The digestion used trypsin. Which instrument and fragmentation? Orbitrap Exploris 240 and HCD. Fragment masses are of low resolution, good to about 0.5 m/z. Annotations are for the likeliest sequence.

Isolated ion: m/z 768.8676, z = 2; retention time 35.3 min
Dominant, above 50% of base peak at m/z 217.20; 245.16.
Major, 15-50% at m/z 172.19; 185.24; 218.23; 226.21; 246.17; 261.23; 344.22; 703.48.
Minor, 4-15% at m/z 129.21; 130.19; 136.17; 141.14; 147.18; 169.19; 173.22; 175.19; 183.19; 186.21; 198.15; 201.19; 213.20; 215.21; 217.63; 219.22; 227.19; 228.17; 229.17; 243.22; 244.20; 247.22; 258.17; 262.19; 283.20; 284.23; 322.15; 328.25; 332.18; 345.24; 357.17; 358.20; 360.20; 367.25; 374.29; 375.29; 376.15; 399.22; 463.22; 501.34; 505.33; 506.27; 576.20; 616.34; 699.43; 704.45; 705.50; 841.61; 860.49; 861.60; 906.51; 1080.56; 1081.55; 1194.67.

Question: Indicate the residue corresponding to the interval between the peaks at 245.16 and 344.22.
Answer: It works out to 99.06, which fits valine (V) (residue mass 99.07).

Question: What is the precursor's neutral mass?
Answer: 1535.721 Da, from (m/z − 1.00728) × 2.

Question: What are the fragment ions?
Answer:
- y1 +K, 147.18
- y2 +N, 261.23
- y3 +L, 374.29
- y4 +M, 505.33
- y9, 1080.56
- y12^2 +LVL, 703.48
- b2 +ML, 245.16
- b3 +V, 344.22
- y1-18, 129.21
- y2-18, 243.22
- y2-17, 244.20
- y3-17, 357.17
- y5-18, 616.34
- a2, 217.20

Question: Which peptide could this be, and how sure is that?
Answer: MLVLDESDEMLNK
ID confidence: almost certain, 99%

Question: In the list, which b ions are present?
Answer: b2 and b3.

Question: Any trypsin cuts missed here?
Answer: No site was missed.